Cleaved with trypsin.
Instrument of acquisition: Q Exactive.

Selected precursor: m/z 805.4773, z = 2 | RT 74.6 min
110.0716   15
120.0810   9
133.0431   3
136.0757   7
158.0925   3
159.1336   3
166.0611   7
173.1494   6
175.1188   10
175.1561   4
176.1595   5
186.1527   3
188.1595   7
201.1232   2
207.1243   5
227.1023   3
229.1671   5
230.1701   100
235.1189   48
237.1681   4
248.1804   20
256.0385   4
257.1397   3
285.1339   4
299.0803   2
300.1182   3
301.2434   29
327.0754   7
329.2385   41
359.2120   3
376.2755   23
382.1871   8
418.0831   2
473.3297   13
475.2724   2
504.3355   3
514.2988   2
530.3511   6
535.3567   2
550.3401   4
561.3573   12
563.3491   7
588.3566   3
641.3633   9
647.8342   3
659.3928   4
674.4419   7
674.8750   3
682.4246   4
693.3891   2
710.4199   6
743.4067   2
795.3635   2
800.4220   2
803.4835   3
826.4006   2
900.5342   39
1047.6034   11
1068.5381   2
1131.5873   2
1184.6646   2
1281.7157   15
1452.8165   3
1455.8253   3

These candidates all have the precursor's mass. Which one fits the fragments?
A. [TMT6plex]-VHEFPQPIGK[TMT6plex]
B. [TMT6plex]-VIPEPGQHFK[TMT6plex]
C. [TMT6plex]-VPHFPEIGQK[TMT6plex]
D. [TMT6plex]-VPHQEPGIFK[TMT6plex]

C. b and y ions with a match: 4 for A, 4 for B, 13 for C and 7 for D.

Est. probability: 0.99
Matched peaks:
- 110.0716: imm(H)
- 120.0810: imm(F)
- 207.1243: int. PH-28
- 227.1023: int. PE
- 230.1701: intact tag
- 235.1189: int. PH
- 257.1397: int. HF-28
- 285.1339: int. HF
- 301.2434: a1
- 329.2385: b1
- 376.2755: y1
- 382.1871: int. PHF
- 504.3355: y2
- 535.3567: a3
- 561.3573: y3
- 563.3491: b3
- 641.3633: y9(2+)
- 674.4419: y4
- 682.4246: a4
- 710.4199: b4
- 803.4835: y5
- 900.5342: y6
- 1047.6034: y7
- 1184.6646: y8
- 1281.7157: y9